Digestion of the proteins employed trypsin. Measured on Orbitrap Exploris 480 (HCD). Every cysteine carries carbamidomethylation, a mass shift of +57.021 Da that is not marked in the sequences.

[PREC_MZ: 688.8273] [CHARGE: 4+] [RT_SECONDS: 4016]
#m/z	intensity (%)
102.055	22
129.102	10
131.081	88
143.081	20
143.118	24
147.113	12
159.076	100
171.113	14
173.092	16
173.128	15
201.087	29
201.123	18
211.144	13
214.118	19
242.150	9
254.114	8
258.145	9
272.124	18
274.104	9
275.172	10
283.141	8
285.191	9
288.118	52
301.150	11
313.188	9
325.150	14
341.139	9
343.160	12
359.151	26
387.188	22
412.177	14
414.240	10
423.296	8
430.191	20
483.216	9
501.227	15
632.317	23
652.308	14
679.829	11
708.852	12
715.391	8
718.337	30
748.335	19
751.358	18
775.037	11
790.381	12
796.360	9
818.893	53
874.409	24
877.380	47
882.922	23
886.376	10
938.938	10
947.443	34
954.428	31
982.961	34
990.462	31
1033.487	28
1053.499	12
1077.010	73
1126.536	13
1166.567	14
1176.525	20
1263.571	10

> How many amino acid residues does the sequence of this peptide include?
The peptide is 27 residues long.

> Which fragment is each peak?
102.055 imm. E
129.102 y1-18
131.081 a2
143.081 internal AA
143.118 internal AV-28
147.113 y1
159.076 b2
171.113 internal AV
173.092 internal TA
201.087 internal AE
214.118 internal AAA
242.150 internal AAV
254.114 internal AEA-18
272.124 internal AEA
288.118 b3
313.188 internal AAAV
343.160 internal AEAA
430.191 b5
483.216 b6-18
501.227 b6
652.308 y12^2
708.852 y13^2
715.391 y7
718.337 y20^3
751.358 y21^3
775.037 y22^3
790.381 y14^2
818.893 y15^2
874.409 y16-17^2
882.922 y16^2
938.938 y17-17^2
947.443 y17^2
982.961 y18^2
1033.487 y19^2
1077.010 y20^2
1126.536 y21^2

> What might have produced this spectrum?
SAEAAAVSTAEQGYLHCGPHGAGHFVK (confidence 99%)
Probable second peptide in the scan: LSGEIEDNASWR/2 at m/z 688.83, with b2 201.123, b3 258.145, b4 387.188, y6 748.335, y7 877.380, y8 990.462, y10 1176.525